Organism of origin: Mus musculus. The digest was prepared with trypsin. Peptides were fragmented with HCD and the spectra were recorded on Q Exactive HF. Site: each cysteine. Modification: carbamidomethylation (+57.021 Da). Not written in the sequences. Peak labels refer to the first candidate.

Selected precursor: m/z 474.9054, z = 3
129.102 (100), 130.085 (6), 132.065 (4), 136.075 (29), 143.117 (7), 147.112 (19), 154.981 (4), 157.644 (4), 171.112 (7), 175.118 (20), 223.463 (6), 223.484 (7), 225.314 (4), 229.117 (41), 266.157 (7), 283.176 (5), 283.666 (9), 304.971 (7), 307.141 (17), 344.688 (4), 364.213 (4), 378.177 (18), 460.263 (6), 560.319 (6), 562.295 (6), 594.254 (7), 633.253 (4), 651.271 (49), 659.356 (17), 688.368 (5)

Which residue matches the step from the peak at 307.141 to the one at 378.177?
They sit 71.036 apart, and that matches alanine (A) (residue mass 71.037).

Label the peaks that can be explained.
y1 +K (147.11), y2 +C (307.14), y3 +A (378.18), y5 +SE (594.25), y6 +G (651.27), b2^2+ +KK (129.10), b6 (659.36), y1-NH3 (130.09), y6-H2O (633.25), internal LG-CO (143.12), internal LG (171.11)

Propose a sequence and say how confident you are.
  KKPSSMLGSEACK (99%)

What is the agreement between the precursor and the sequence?
Compared with the calculated m/z (474.9075), the error amounts to -4.4 ppm.

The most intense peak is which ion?
Peak m/z 129.102 -> b2^2+: the first 2 residues (KK), charge 2+.

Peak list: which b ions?
b2 and b6.